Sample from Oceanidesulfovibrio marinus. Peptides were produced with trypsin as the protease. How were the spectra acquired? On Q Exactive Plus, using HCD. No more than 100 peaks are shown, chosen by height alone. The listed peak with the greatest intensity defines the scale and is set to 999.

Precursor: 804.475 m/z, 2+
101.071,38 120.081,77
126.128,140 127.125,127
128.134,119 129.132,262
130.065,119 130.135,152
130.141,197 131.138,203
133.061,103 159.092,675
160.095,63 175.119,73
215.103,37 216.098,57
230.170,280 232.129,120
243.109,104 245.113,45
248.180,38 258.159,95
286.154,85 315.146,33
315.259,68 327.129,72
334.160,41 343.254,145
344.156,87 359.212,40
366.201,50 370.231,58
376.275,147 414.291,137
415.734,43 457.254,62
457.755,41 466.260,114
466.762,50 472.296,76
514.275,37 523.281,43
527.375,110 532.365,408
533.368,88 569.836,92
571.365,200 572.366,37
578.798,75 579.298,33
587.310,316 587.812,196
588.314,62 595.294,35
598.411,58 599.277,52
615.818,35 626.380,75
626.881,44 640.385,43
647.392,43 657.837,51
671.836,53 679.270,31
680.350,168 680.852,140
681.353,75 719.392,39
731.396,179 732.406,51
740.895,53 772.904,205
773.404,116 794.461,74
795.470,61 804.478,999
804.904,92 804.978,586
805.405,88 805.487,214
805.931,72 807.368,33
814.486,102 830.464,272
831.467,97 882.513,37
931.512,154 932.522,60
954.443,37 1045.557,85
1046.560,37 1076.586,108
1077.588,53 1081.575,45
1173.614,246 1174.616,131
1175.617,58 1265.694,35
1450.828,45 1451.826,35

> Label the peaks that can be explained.
120.081,Imm-F
126.128,reporter
127.125,reporter
128.134,reporter
129.132,reporter
130.135,reporter
130.141,reporter
131.138,reporter
230.170,intact tag
315.259,a1+
343.254,b1+
376.275,y1+
414.291,b2+
527.375,b3+
532.365,y3+
533.368,y3+ M+1
598.411,b4+
647.392,y4+
794.461,y5+
795.470,y5+ M+1
804.478,precursor++
804.978,precursor++ M+1
814.486,b6+
1076.586,b8+
1077.588,b8+ M+1
1081.575,y8+
1265.694,y10+

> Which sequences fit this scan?
[+229.1629]-IAIATDFN[+0.9840]GVK[+229.1629] (99%)

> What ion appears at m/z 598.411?
The signal at m/z 598.411 is annotated b4+: the first 4 residues (IAIA), charge 1+.

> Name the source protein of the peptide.
Flagellin (DQK91_02060, A0A6P1ZLN9), residues 126 to 136.